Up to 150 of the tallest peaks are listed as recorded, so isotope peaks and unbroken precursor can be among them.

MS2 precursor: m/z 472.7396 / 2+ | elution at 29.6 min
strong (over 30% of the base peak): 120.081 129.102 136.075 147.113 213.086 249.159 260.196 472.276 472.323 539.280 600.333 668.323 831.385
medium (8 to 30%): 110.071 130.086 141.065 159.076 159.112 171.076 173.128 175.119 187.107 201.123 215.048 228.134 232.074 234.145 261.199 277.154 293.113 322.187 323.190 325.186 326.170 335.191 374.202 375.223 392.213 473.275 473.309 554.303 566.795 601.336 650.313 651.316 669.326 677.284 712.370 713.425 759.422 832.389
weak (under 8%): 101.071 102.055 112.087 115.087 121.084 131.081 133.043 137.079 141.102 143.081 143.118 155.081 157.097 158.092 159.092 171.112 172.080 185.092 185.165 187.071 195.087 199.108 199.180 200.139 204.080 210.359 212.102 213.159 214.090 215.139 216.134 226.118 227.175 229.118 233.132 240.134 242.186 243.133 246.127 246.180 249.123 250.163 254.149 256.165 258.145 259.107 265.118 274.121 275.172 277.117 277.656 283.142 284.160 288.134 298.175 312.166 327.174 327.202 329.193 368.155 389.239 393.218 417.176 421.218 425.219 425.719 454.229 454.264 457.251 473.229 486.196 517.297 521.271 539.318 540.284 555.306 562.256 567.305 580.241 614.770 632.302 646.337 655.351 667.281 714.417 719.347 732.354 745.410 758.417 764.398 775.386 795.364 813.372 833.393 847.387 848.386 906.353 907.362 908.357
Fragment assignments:
136.075  immonium Y
249.159  a2
831.385  y7
668.323  y6
539.280  y5
129.102  y1-18
120.081  immonium F
147.113  y1
650.313  y6-18
832.389  y7 M+1
392.213  y4
234.145  y2
669.326  y6 M+1
130.086  y1-17
277.154  b2
335.191  y3
651.316  y6-18 M+1
374.202  y4-18
540.284  y5 M+1
813.372  y7-18
102.055  immonium E
250.163  a2 M+1
137.079  immonium Y M+1
521.271  y5-18
216.134  y2-18
393.218  y4 M+1
121.084  immonium F M+1
833.393  y7 M+2
ID: IYEFGTSK (confidence 0.99)
Modifications: none | Chemical formula: C44H65N9O14 | Precursor error: -0.5 ppm | Cleavages seen: 7 of 7 | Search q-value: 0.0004 | Protein: Coatomer subunit alpha (LOC116294130, A0A6P8HXX5) | Protein positions: 345-352 | Order not shown by the fragments: none

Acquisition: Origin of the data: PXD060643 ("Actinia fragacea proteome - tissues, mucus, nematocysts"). The sample was obtained from Actinia fragacea. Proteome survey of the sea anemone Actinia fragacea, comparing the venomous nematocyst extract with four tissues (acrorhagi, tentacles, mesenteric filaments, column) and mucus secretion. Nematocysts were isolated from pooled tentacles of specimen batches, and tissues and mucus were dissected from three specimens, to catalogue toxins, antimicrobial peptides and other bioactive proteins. Enzymatic digestion was performed using trypsin. The mass spectrometer used for acquisition was Q Exactive HF.